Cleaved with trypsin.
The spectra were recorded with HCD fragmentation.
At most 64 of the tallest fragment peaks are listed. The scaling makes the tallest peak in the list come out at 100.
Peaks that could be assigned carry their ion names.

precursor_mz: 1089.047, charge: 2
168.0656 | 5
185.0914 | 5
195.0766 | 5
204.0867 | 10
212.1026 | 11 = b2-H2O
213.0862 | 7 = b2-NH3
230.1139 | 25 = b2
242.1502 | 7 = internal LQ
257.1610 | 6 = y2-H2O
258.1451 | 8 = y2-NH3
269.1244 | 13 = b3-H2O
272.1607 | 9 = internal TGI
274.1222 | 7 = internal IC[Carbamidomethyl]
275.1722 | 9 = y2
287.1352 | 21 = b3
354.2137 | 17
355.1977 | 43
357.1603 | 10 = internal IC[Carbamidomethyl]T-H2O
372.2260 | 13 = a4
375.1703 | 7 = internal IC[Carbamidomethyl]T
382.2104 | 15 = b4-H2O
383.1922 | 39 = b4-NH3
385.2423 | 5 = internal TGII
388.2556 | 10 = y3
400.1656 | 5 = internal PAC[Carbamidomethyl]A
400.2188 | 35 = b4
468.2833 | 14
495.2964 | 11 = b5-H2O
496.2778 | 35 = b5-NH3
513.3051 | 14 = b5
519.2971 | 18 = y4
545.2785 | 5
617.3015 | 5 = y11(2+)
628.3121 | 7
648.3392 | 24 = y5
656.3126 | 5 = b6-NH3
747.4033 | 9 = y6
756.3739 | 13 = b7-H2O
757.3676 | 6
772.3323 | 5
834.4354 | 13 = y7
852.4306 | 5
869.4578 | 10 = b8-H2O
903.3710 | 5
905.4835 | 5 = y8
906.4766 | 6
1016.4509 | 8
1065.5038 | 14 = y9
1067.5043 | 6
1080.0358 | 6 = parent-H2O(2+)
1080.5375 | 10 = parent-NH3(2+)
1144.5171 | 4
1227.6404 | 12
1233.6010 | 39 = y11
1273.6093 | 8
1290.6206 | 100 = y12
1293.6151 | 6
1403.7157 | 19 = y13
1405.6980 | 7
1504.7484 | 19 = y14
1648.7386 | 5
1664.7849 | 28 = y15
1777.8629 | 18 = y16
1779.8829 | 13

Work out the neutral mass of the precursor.
The value is 2176.079 Da, the product of (m/z − 1.00728) and 2.

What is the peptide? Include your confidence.
1. QTGIIC[Carbamidomethyl]TIGPAC[Carbamidomethyl]ASVEMLQK: 99%